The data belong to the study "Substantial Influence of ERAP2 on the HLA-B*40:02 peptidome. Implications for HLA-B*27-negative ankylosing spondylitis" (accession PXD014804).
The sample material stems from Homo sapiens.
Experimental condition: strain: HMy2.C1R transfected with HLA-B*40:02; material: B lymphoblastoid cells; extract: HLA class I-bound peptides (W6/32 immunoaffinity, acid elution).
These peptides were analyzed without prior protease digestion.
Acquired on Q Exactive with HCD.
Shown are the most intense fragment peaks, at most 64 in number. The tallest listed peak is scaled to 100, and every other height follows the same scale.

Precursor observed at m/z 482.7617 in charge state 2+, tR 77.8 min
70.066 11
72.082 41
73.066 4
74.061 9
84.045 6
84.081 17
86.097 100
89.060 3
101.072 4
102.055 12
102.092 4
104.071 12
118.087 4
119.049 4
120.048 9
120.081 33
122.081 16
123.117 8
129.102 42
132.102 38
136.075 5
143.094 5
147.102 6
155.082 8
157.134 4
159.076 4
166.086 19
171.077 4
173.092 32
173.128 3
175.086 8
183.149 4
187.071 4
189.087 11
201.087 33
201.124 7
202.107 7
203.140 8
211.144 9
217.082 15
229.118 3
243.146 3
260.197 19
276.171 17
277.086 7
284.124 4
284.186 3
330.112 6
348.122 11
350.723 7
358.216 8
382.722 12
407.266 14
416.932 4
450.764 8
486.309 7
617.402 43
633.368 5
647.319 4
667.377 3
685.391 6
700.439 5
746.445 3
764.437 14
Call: AEM[Oxidation]PLFKL
Conf.: firm, 99%
Explained intensity: 60%
Protein match: Protein GPR108 (GPR108, Q9NPR9)
Observed mass: 963.509 Da
Explained peaks:
70.066 11 imm. P
72.082 41 unknown
73.066 4 unknown
74.061 9 unknown
84.045 6 imm. E-H2O
84.081 17 imm. K-NH3
86.097 100 imm. L/I
89.060 3 unknown
101.072 4 unknown
102.055 12 imm. E
102.092 4 unknown
104.071 12 unknown
118.087 4 unknown
119.049 4 unknown
120.048 9 unknown
120.081 33 imm. F
122.081 16 unknown
123.117 8 unknown
129.102 42 unknown
132.102 38 y1
136.075 5 unknown
143.094 5 unknown
147.102 6 unknown
155.082 8 unknown
157.134 4 unknown
159.076 4 unknown
166.086 19 unknown
171.077 4 unknown
173.092 32 a2
173.128 3 unknown
175.086 8 unknown
183.149 4 internal PL-CO
187.071 4 unknown
189.087 11 unknown
201.087 33 b2
201.124 7 unknown
202.107 7 unknown
203.140 8 unknown
211.144 9 internal PL
217.082 15 unknown
229.118 3 unknown
243.146 3 unknown
260.197 19 y2
276.171 17 internal FK
277.086 7 internal EM[Oxidation]
284.124 4 b3-CH4SO
284.186 3 unknown
330.112 6 b3-H2O
348.122 11 b3
350.723 7 y6-CH4SO++
358.216 8 internal PLF
382.722 12 y6++
407.266 14 y3
416.932 4 unknown
450.764 8 p-CH4SO++
486.309 7 internal PLFK
617.402 43 y5
633.368 5 unknown
647.319 4 unknown
667.377 3 unknown
685.391 6 unknown
700.439 5 y6-CH4SO
746.445 3 unknown
764.437 14 y6